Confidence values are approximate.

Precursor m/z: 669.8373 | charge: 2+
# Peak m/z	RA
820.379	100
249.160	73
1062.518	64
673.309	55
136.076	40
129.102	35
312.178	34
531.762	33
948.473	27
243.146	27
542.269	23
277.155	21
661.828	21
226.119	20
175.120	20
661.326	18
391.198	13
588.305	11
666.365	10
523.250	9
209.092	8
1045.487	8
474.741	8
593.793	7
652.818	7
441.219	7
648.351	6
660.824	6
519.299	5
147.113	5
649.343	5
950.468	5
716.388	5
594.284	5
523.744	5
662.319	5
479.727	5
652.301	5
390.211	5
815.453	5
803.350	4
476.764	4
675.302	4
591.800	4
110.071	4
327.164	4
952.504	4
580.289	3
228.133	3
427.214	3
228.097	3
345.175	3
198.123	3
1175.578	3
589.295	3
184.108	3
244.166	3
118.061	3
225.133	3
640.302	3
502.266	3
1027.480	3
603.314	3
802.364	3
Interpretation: YINKFMTEHR
Assignment confidence: almost certain, 99%
PTMs: none; Formula: C60H91N17O16S; Precursor error: +3.7 ppm; Bond coverage: 9 of 9; Protein: Phytoene dehydrogenase-like protein (MMP0146, Q6M0X2); Location: 227-236; Species: Methanococcus maripaludis
Fragment annotation: 175.120 y1; 312.178 y2; 441.219 y3; 542.269 y4; 673.309 y5; 820.379 y6; 948.473 y7; 474.741 y7(2+); 1062.518 y8; 531.762 y8(2+); 588.305 y9(2+); 277.155 b2; 391.198 b3; 519.299 b4; 666.365 b5; 802.364 y6-18; 803.350 y6-17; 1045.487 y8-17; 523.250 y8-17(2+); 502.266 b4-17; 648.351 b5-18; 249.160 a2; 661.326 precursor-17(2+); 228.133 int(IN); 243.146 int(NK); 390.211 int(NKF); 110.071 H immonium; 136.076 Y immonium; 661.828 precursor-17(2+) isotope

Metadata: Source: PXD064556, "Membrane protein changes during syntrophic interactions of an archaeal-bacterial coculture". The study covers Nitratidesulfovibrio vulgaris str. Hildenborough and Methanococcus maripaludis S2. Sample details: treatment: monoculture; material: whole cells; medium: CCMA medium, anaerobic, 37 °C; time: stationary phase. Proteins were subjected to digestion with trypsin. MS/MS on Orbitrap Exploris 480, fragmentation by HCD.